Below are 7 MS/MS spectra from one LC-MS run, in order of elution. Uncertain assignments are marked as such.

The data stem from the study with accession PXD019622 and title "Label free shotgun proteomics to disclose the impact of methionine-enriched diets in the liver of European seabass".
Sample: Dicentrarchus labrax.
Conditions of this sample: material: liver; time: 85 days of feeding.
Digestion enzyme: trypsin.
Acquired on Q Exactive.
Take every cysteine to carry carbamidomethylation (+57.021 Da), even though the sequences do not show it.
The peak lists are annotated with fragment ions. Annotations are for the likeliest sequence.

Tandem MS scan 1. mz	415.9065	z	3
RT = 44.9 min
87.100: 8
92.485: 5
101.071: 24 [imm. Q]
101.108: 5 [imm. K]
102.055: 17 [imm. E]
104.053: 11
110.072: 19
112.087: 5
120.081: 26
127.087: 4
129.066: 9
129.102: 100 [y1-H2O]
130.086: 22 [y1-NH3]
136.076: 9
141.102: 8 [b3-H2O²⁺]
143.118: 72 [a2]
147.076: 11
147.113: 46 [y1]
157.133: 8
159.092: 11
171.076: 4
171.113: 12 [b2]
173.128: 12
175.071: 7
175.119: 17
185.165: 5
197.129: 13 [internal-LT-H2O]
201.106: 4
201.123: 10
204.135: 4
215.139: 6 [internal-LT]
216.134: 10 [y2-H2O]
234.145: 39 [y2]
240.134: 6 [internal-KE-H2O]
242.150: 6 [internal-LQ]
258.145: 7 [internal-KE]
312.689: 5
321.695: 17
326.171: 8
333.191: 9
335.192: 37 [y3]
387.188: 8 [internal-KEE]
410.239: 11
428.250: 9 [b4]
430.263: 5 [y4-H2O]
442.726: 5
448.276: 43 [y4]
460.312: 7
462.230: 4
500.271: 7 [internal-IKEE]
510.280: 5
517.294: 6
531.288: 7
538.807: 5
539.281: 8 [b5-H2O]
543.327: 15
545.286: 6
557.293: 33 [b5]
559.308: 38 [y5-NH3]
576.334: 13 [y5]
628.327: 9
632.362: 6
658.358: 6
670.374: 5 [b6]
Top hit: GIKEELQLTSK
Match confidence: 0.99
Intensity explained: 65% | Bond coverage: 8 of 10 | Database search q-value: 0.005 | Measured neutral mass: 1244.698 Da | Order not fixed by the main ion series: G1-I2, K3-E4

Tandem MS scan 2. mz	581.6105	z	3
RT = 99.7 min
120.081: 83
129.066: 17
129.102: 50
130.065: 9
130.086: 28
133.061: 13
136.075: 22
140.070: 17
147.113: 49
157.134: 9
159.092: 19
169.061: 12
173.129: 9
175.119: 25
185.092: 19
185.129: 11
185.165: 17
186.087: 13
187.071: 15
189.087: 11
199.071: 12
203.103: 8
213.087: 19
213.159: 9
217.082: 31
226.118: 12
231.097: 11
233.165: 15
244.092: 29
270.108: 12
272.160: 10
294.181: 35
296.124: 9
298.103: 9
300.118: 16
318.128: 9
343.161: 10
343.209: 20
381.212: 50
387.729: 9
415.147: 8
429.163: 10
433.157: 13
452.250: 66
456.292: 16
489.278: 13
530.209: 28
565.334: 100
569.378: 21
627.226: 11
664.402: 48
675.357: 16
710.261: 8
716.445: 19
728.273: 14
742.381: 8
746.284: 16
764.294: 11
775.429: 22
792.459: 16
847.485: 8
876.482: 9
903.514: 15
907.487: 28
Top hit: none found
Measured neutral mass: 1741.810 Da

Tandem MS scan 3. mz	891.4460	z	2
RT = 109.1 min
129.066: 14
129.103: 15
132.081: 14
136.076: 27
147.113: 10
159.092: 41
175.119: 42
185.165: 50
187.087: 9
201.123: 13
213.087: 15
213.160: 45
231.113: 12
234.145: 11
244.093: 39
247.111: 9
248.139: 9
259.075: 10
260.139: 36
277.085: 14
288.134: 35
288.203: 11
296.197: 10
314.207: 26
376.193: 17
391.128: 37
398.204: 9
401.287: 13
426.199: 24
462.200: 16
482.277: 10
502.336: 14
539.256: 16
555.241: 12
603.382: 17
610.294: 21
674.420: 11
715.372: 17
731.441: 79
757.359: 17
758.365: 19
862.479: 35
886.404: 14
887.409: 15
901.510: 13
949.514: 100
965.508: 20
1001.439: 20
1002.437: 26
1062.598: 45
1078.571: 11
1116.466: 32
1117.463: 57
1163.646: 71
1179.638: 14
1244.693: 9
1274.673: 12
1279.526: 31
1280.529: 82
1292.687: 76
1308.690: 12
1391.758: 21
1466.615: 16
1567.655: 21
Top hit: unassigned
Measured neutral mass: 1780.877 Da

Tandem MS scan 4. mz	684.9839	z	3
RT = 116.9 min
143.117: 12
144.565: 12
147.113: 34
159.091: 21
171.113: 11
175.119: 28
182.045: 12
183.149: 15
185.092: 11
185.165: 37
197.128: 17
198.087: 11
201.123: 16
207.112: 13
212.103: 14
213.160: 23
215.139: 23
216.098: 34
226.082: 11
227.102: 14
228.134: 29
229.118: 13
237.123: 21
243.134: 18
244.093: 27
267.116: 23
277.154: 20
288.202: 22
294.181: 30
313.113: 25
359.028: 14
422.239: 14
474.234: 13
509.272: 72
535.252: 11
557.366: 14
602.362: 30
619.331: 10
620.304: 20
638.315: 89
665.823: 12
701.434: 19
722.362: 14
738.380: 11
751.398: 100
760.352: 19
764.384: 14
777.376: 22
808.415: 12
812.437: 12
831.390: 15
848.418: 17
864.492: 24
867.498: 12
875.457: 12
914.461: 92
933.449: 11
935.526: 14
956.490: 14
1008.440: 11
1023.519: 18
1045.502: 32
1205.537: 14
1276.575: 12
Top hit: unknown
Measured neutral mass: 2051.930 Da

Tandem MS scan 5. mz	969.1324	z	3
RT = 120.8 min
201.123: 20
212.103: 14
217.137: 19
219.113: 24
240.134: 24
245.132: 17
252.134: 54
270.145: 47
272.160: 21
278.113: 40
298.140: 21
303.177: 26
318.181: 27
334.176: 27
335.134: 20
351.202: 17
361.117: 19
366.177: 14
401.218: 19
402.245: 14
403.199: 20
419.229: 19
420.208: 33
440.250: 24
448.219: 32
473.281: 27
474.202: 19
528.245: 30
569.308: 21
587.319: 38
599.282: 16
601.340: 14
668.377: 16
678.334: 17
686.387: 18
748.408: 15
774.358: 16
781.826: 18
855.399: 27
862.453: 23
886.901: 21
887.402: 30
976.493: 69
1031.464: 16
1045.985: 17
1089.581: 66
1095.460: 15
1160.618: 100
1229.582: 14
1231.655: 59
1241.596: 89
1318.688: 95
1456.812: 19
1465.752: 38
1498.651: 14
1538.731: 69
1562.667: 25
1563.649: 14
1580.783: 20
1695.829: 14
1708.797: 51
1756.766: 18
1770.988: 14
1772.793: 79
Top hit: none found
Measured neutral mass: 2904.375 Da

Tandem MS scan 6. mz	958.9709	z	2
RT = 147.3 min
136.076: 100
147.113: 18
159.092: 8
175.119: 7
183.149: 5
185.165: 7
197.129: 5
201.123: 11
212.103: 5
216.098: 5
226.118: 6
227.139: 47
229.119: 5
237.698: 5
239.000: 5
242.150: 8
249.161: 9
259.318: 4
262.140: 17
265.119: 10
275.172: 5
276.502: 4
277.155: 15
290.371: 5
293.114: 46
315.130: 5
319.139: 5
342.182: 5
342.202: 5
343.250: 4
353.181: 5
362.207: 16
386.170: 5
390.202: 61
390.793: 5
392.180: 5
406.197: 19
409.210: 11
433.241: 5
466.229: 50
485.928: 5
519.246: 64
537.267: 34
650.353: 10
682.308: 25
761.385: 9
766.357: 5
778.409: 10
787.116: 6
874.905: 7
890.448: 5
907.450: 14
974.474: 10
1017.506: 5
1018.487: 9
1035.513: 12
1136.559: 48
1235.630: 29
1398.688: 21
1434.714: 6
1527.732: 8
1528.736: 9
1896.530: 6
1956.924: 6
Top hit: unknown
Measured neutral mass: 1915.927 Da

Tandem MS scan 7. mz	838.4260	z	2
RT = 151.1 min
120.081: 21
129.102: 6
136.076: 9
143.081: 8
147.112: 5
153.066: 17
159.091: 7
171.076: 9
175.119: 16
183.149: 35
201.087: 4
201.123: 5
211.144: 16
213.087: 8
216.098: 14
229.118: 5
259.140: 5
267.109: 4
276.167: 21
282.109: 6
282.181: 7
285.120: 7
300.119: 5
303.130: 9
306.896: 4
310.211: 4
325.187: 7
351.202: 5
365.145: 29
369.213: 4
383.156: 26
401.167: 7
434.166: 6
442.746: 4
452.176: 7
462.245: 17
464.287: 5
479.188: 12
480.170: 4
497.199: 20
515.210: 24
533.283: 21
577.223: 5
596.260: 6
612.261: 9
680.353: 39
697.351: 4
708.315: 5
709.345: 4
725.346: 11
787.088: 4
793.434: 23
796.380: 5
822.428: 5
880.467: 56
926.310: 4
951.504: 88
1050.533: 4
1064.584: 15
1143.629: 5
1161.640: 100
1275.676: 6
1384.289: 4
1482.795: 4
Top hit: no confident match
Measured neutral mass: 1674.837 Da